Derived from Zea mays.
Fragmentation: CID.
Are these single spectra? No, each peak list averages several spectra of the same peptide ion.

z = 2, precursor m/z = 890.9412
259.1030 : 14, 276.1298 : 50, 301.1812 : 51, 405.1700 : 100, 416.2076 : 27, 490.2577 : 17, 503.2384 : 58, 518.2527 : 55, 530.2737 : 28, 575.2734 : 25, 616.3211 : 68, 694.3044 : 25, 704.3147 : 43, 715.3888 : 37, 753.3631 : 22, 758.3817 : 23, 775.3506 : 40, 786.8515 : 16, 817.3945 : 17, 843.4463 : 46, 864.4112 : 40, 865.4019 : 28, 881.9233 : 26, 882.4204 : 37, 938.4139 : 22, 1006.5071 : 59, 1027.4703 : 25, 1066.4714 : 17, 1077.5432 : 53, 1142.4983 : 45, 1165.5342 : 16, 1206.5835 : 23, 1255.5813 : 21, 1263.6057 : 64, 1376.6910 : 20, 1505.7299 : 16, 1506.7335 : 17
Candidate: FQELGEAYQVLSDPGK
Confidence in the match: near certain
Modified residues: none | Chemical formula: C80H121N19O27 | Theoretical neutral mass: 1779.8679 Da | Order taken from the database: P14-K16
Fragment annotation: 259.1030 b2-NH3; 276.1298 b2; 301.1812 y3; 405.1700 b3; 416.2076 y4; 490.2577 a4; 503.2384 y5; 518.2527 b4; 530.2737 y10-H2O++; 575.2734 b5; 616.3211 y6; 704.3147 b6; 715.3888 y7; 753.3631 y14++; 775.3506 b7; 817.3945 y15++; 843.4463 y8; 881.9233 p-H2O++; 882.4204 p-NH3++; 938.4139 b8; 1006.5071 y9; 1066.4714 b9; 1077.5432 y10; 1165.5342 b10; 1206.5835 y11; 1263.6057 y12; 1376.6910 y13; 1505.7299 y14; 1506.7335 y14 iso1